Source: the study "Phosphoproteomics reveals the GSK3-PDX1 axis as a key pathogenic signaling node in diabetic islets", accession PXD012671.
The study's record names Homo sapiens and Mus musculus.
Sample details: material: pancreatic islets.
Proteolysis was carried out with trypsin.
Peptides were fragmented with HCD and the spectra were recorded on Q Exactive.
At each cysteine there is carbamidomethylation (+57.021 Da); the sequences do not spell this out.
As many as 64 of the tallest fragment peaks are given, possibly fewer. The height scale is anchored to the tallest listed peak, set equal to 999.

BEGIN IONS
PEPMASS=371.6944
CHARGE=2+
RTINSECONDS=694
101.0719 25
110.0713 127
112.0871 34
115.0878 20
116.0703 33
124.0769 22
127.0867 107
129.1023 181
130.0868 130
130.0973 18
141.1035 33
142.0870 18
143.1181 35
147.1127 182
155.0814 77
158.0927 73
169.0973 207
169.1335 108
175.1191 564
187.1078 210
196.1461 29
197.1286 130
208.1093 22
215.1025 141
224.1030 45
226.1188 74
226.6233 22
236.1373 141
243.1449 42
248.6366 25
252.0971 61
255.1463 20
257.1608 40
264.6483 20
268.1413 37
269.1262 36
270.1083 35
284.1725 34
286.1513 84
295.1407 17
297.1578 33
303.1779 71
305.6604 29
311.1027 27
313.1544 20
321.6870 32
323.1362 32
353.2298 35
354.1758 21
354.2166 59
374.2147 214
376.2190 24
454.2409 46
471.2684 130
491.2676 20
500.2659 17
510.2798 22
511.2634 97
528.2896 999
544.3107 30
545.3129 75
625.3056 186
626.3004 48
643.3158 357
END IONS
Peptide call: VDGPAQR, secure
Mods: none; Theoretical neutral mass: 741.3770 Da; Cleavages seen: 6 of 6; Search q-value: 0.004; Neutral mass: 741.374 Da
Peak assignments:
mz,ion
175.1191,y1
303.1779,y2
374.2147,y3
471.2684,y4
236.1373,y4 2+
528.2896,y5
264.6483,y5 2+
643.3158,y6
215.1025,b2
158.0927,y1-NH3
286.1513,y2-NH3
454.2409,y4-NH3
511.2634,y5-NH3
625.3056,y6-H2O
313.1544,y6-H2O 2+
187.1078,a2
127.0867,GP-CO internal
141.1035,PA-CO internal
155.0814,GP internal
169.0973,PA internal
226.1188,GPA internal
270.1083,DGP internal
297.1578,PAQ internal
354.1758,GPAQ internal
101.0719,immonium Q
112.0871,immonium R-NH3